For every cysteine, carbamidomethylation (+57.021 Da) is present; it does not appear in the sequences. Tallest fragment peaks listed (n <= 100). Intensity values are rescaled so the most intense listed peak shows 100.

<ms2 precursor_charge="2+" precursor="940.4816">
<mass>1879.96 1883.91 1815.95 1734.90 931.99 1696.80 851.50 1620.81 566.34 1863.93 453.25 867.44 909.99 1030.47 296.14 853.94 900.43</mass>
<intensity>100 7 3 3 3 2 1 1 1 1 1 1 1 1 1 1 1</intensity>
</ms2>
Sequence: TTHLIAK(hib)EEM(ox)IHNLQ (40%)
Precursor neutral mass: 1878.949 Da
Fragment matches:
- b4, 453.25
- b5, 566.34
- b7, 851.50
- b14²⁺, 867.44
- y7, 900.43
- p-NH3²⁺, 931.99
- b13, 1620.81
- p, 1879.96

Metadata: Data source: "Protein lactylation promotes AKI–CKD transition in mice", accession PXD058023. Source species: Mus musculus. The sample: material: kidney. Peptides were generated by digestion with trypsin. Instrument used: timsTOF Pro. Note that fragments of known charge are reported as if singly charged.